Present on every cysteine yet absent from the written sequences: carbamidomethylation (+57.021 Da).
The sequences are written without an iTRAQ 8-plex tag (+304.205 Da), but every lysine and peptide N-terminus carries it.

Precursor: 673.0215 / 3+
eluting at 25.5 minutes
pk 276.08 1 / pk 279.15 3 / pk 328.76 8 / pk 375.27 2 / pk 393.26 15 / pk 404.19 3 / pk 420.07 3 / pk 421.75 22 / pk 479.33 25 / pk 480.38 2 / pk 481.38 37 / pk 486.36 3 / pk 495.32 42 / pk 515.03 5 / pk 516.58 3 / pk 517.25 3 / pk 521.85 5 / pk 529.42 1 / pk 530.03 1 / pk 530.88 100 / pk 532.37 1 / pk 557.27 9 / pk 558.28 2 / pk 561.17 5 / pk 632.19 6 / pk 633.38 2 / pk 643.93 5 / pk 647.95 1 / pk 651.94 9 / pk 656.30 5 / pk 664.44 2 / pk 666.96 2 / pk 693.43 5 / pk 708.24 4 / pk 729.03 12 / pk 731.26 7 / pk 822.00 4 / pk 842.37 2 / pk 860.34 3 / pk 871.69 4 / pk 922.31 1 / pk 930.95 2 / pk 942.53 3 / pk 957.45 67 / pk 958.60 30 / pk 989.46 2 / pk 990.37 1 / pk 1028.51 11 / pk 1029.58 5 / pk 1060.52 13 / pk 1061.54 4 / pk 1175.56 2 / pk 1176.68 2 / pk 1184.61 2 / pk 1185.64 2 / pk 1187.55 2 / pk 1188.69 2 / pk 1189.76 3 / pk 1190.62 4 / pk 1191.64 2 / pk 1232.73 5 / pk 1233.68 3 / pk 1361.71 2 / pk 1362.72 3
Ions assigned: 276.08 y_2 +TR; 375.27 y_3 +V; 561.17 y_4 +W; 632.19 y_5 +A; 731.26 y_6 +V; 860.34 y_7 +E; 957.45 y_8 +P; 479.33 y_8++; 1028.51 y_9 +A; 1175.56 y_10 +F; 1232.73 y_11 +G; 1361.71 y_12 +E; 420.07 b_1 +D; 557.27 b_2 +H; 279.15 b_2++; 656.30 b_3 +V; 328.76 b_3++; 393.26 b_4++ +E; 989.46 b_6 +GF; 495.32 b_6++; 1060.52 b_7 +A; 530.88 b_7++; 643.93 b_9++ +PE; 693.43 b_10++ +V; 729.03 b_11++ +A; 822.00 b_12++ +W; 521.85 b_7-H2O++; 421.75 b_5++ or y_7-H2O++; 558.28 b_2 isotope; 633.38 y_5 isotope; 958.60 y_8 isotope; 990.37 b_6 isotope; 1029.58 y_9 isotope; 1061.54 b_7 isotope; 1176.68 y_10 isotope; 1233.68 y_11 isotope
ID: DHVEGFAPEVAWVTR 0.99
PTMs: only the fixed ones | Neutral mass: 2016.043 Da | Order not fixed by the main ion series: T14-R15

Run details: Sample species: Saccharomyces cerevisiae. The sample was digested using trypsin. The method of fragmentation was CID. The fragment scans are low resolution (about ±0.5 m/z).